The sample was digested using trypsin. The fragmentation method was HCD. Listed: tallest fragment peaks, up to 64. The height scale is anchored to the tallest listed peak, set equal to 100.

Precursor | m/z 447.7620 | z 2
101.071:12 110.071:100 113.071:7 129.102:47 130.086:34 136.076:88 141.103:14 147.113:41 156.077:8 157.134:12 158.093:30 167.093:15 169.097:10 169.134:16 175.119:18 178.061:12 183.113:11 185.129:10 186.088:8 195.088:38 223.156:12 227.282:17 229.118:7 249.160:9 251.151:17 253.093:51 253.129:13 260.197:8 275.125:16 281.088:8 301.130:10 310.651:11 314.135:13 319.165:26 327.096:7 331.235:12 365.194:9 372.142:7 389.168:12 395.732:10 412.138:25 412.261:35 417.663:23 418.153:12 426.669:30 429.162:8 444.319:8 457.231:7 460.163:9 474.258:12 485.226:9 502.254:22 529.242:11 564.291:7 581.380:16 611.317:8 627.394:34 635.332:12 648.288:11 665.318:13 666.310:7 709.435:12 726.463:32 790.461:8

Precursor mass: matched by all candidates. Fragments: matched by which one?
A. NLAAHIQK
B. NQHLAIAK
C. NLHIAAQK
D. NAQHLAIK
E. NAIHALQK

The answer is D, NAQHLAIK. Matching b and y ions: 1 for A, 3 for B, 2 for C, 9 for D and 3 for E.

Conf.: firm
Fragment matches: 147.113 y1, 260.197 y2, 331.235 y3, 444.319 y4, 581.380 y5, 709.435 y6, 186.088 b2, 564.291 b5, 635.332 b6, 129.102 y1-H2O, 130.086 y1-NH3, 158.093 a2, 101.071 immonium Q, 110.071 immonium H